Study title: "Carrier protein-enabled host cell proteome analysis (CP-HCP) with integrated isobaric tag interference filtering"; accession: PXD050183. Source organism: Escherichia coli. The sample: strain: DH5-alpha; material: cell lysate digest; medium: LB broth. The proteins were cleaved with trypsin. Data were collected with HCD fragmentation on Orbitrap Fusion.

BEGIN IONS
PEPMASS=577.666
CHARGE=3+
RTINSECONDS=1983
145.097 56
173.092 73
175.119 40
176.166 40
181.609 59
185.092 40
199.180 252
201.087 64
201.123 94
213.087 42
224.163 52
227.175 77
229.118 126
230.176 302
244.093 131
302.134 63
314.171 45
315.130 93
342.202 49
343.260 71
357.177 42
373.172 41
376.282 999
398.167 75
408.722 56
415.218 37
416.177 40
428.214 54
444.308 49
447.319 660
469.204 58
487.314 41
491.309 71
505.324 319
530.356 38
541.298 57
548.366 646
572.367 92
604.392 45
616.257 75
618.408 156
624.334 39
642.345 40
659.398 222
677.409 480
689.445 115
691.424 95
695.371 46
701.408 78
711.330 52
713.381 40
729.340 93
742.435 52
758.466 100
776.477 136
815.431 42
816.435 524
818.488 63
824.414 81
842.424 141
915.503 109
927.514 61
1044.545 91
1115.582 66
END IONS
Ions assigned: 376.282 y1, 447.319 y2, 224.163 y2 2+, 548.366 y3, 677.409 y4, 776.477 y5, 227.175 b2, 342.202 b3, 541.298 b5, 642.345 b6, 713.381 b7, 842.424 b8, 530.356 y3-H2O, 659.398 y4-H2O, 758.466 y5-H2O, 624.334 b6-H2O, 695.371 b7-H2O, 824.414 b8-H2O, 199.180 a2, 145.097 internal-AT-CO, 173.092 internal-AT, 201.087 internal-AE, 201.123 internal-ID-CO, 229.118 internal-ID, 244.093 internal-DQ, 302.134 internal-TAE, 314.171 internal-AEI, 315.130 internal-DQA, 357.177 internal-IDQ, 373.172 internal-ATAE, 415.218 internal-TAEI, 416.177 internal-DQAT, 428.214 internal-IDQA
Candidates:
1. LIDQATAEIVETAK[TMT6plex] (high, 99%)
Molecular formula: C73[13C]4H132N17[15N]O26
Monoisotopic mass: 1729.9665 Da
Explained intensity: 62%
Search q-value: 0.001
Taxon: Escherichia coli
Neutral mass: 1729.976 Da
Residues whose order the peaks leave open: Q4-A5